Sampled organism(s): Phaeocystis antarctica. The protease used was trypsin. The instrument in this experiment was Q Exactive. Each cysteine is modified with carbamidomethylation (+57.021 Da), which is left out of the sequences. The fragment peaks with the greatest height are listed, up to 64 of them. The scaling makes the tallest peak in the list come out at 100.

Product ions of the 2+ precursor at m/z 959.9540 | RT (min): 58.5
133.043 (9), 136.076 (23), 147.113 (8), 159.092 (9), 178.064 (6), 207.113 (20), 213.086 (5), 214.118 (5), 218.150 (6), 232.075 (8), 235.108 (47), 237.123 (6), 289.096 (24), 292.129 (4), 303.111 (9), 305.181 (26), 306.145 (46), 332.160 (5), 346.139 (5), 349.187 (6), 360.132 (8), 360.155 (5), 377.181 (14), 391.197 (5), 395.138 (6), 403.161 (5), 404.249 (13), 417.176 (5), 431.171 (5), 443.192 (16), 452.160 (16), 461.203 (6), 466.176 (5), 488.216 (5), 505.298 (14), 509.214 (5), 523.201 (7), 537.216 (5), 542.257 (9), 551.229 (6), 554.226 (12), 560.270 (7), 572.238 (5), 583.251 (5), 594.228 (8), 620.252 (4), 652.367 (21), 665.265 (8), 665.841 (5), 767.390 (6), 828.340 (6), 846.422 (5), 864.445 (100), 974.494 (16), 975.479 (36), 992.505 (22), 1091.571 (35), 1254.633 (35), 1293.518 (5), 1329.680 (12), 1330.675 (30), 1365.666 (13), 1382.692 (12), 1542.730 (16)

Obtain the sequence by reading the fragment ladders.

The precursor ion (m/z 959.9540, charge 2+) has a neutral mass of 1917.893 Da.

We read the y series from the C-terminus, starting from water plus a proton (19.018):
y1 147.113: +128.095 = K
y2 218.150: +71.037 = A
y3 305.181: +87.031 = S
y4 404.249: +99.068 = V
y5 505.298: +101.049 = T
y6 652.367: +147.069 = F
y7 767.390: +115.023 = D
y8 864.445: +97.055 = P
y9 992.505: +128.060 = Q
y10 1091.571: +99.066 = V
y11 1254.633: +163.062 = Y
y12 1382.692: +128.059 = Q
y13 1542.730: +160.038 = C(+57.02)
Taking the last y ion from MH+ leaves 376.17 = an open gap

b ladder (N-terminus first), start = proton (1.007):
b2 235.108: +234.101 = a gap that may be A + Y, or F + S, or H + P (this step gives no order)
b3 306.145: +71.037 = A
b4 377.181: +71.036 = A
b5 537.216: +160.035 = C(+57.02)
b6 665.265: +128.049 = Q
b7 828.340: +163.075 = Y

From these steps alone: <234.101>AACQYVQPDFTVSAK.

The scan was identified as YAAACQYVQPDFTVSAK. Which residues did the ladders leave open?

Gap 234.101 -> YA (234.100)
Total: 1917.893 Da calculated, 1917.893 Da from the precursor.

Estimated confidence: very strong, 99%
Fragment annotation: 864.445 -> y8; 235.108 -> b2; 306.145 -> b3; 975.479 -> y9-17; 1254.633 -> y11; 1091.571 -> y10; 305.181 -> y3; 289.096 -> CQ internal; 136.076 -> imm. Y; 992.505 -> y9; 652.367 -> y6; 207.113 -> a2; 974.494 -> y9-18; 452.160 -> CQY internal; 1542.730 -> y13; 377.181 -> b4; 505.298 -> y5; 404.249 -> y4; 1365.666 -> y12-17; 1382.692 -> y12; 303.111 -> AAC internal; 133.043 -> imm. C(cam); 147.113 -> y1; 665.265 -> b6; 360.132 -> ACQ internal; 232.075 -> AC internal; 560.270 -> PDFTV internal; 767.390 -> y7; 218.150 -> y2; 551.229 -> CQYV internal; 349.187 -> a4; 461.203 -> PDFT internal; 828.340 -> b7; 360.155 -> PDF internal; 537.216 -> b5; 213.086 -> PD internal; 509.214 -> a5; 488.216 -> QPDF internal; 214.118 -> AAA internal; 431.171 -> AACQ internal; 391.197 -> QYV internal; 292.129 -> QY internal